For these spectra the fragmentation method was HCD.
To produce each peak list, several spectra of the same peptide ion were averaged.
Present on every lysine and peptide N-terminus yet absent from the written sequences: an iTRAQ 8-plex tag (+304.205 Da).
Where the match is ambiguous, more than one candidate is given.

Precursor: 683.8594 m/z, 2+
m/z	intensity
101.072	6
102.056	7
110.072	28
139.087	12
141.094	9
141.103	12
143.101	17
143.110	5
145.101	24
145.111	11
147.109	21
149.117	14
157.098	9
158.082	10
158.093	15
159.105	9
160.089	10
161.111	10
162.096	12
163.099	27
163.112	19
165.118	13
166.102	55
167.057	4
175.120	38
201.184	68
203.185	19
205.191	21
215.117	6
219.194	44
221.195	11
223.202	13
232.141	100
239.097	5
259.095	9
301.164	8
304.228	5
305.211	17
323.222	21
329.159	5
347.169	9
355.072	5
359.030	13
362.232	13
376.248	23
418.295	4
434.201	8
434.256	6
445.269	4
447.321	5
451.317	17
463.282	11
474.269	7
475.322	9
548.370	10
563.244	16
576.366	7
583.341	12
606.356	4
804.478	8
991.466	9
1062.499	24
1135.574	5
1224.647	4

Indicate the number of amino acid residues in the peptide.
Residues: 10.

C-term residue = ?
That is arginine (R).

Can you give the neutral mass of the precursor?
1365.704 Da, i.e. (m/z − 1.00728) × 2.

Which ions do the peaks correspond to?
175.120  y1
232.141  y2
347.169  y3
434.201  y4
563.244  y5
991.466  y9
376.248  b1
463.282  b2
576.366  b3
804.478  b5
1135.574  b8
158.093  y1-NH3
215.117  y2-NH3
329.159  y3-H2O
445.269  b2-H2O
548.370  a3
102.056  imm. E
305.211  cleaved tag

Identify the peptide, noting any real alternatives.
ASIIDESN[+0.9840]GR
Confidence in the match: very high, 99%

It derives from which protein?
Glycogen phosphorylase (glgP, P0AC86), residues 410 to 419.

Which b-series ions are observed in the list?
b1, b2, b3, b5 and b8.

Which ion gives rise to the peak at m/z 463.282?
You are looking at b2 at m/z 463.282, which corresponds to the first 2 residues (AS), charge 1+.